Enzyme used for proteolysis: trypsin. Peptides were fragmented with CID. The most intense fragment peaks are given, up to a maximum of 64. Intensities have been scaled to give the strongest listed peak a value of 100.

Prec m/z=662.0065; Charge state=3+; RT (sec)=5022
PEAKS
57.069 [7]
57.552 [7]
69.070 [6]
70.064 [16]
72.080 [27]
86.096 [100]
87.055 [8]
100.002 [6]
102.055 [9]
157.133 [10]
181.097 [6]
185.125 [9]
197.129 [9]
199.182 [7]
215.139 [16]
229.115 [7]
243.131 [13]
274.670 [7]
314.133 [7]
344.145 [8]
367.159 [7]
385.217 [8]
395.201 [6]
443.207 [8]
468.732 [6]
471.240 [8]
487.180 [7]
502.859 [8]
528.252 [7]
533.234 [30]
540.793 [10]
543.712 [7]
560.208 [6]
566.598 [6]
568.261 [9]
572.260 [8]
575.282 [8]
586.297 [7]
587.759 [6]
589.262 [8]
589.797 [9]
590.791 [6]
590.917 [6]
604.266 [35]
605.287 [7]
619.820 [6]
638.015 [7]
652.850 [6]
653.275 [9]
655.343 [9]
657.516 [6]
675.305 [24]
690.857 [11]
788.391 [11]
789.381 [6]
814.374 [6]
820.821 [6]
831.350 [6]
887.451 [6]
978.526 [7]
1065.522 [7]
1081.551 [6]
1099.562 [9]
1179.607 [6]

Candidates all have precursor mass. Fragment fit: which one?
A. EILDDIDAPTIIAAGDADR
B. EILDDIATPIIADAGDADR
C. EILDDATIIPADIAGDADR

Best fit: A

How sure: 0.99
Interpreted peaks: y3 2+ at 181.097; y5 at 533.234; y6 at 604.266; y7 at 675.305; y8 at 788.391; y11 at 1099.562; b2 at 243.131; b4 at 471.240; b7 at 814.374; y11-H2O at 1081.551; y14-H2O 2+ at 690.857; b5-H2O at 568.261; b10-H2O at 1065.522; a1 at 102.055; a2 at 215.139; int LDD at 344.145; P immonium at 70.064; L/I immonium at 86.096